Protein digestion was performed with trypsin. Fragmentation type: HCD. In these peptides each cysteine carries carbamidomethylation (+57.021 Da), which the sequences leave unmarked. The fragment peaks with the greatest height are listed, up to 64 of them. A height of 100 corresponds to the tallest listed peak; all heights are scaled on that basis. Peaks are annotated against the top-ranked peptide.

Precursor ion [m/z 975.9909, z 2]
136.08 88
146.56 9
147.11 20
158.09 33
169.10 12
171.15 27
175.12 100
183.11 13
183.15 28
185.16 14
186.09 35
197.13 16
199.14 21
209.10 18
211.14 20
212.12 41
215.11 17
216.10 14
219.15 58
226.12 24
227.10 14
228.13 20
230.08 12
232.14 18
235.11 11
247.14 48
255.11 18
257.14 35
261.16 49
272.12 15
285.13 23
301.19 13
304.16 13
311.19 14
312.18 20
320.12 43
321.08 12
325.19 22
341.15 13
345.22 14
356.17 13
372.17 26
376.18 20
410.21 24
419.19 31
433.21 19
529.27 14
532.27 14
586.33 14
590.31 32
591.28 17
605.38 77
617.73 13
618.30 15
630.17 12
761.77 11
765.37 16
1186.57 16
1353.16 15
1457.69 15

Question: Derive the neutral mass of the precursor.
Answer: The neutral mass is 1949.967 Da, from (m/z − 1.00728) × 2.

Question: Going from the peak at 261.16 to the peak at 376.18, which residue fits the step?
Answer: Observed difference: 115.02. Matching residue: aspartate (D). Residue mass: 115.03.

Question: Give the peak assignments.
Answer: 136.08: imm(Y), 147.11: y1, 219.15: a2, 247.14: b2, 261.16: y2, 325.19: int(PIN), 372.17: int(YAH), 376.18: y3, 410.21: b3, 590.31: a5, 591.28: y5, 618.30: b5, 765.37: b6

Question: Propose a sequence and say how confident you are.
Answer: FVYAHFPINASITNDNK (very high)